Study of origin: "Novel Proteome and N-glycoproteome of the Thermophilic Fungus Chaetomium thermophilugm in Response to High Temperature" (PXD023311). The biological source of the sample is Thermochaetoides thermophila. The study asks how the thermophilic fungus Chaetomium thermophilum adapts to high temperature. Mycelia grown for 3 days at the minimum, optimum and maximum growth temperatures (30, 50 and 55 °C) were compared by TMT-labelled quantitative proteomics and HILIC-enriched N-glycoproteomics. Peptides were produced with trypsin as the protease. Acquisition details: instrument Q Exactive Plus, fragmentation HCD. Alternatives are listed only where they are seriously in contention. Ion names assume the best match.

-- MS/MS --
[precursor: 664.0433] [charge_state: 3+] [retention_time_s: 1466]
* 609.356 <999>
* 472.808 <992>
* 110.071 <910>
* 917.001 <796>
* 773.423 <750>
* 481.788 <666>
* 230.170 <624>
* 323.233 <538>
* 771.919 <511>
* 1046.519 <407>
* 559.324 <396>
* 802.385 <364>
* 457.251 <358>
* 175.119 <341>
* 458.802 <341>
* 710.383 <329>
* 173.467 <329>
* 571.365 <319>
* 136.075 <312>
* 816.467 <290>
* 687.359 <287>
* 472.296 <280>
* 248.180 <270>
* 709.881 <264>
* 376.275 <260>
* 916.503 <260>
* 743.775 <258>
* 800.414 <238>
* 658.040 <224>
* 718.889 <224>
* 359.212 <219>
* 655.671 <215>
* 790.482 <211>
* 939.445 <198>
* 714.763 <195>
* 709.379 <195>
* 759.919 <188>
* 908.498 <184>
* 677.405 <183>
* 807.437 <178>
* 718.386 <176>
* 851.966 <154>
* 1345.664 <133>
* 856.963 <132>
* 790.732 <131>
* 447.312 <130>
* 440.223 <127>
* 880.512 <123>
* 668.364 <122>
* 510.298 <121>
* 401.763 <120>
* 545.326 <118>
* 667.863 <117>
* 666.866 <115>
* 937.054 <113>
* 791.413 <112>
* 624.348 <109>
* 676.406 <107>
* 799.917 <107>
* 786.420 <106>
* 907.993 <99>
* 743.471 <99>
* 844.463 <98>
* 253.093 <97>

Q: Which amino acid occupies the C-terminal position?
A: Arginine, written R.

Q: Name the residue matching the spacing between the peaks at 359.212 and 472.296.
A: A gap of 113.084 fits leucine or isoleucine (L/I), residue mass 113.084.

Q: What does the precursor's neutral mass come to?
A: Take the m/z, subtract 1.00728, multiply what remains by 3, and you get 1989.108 Da.

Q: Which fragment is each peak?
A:
y1 +R 175.119
y3++ +K(+229.16)I 323.233
y6++ +ALD 472.808
y9++ +ASD 609.356
y10++ +N(+0.98) 666.866
y11++ +S 710.383
y12++ +V 759.919
y13++ +L 816.467
b1 +(+229.16)-E 359.212
b2 +L 472.296
b3 +V 571.365
b5 +SN(+0.98) 773.423
b6 +A 844.463
b8 +SD 1046.519
b11 +ALD 1345.664
b12++ +K(+229.16) 851.966
precursor-H2O+++ 658.040
whole tag 230.170

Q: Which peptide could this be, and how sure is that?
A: (+229.16)-ELVSN(+0.98)ASDALDK(+229.16)IR 0.99

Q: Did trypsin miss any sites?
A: 1 (after K12).

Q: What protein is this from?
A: Heat shock protein hsp90-like protein (CTHT_0068330, G0SH15, Chaetomium thermophilum), residues 34 to 47.